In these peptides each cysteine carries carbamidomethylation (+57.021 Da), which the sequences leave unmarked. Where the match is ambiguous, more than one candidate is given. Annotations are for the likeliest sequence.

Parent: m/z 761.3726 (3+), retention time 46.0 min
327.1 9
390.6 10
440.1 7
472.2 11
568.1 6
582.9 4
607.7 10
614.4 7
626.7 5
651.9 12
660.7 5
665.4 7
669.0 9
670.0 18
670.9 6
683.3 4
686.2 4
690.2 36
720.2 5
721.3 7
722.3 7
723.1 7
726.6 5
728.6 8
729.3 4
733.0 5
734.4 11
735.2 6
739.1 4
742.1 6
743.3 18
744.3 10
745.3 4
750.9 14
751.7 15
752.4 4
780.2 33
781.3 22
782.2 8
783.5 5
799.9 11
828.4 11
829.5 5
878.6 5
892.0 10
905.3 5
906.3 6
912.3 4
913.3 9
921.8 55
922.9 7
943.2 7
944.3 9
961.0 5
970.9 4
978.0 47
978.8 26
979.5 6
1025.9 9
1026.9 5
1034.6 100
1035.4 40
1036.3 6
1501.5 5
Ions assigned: {"y7": 780.2, "y8^2": 472.2, "y15^2": 828.4, "y16^2": 921.8, "y17^2": 978.0, "y18^2": 1034.6, "y18^3": 690.2, "b3": 327.1, "b4": 440.1, "b12^2": 670.0, "b13": 1501.5, "b13^2": 751.7, "y14^2 or b14^2": 799.9, "y18-H2O^2 or y18-NH3^2": 1025.9}
Rank 1: NVIIWGN[Deamidated]HSSTQYPDVNHAK at M+1 - moderate or NVIIWGNHSSTQ[Deamidated]YPDVNHAK at M+1 - very weak

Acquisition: The sample was digested using trypsin. These are CID spectra. Expect fragment mass errors of up to 0.5 m/z.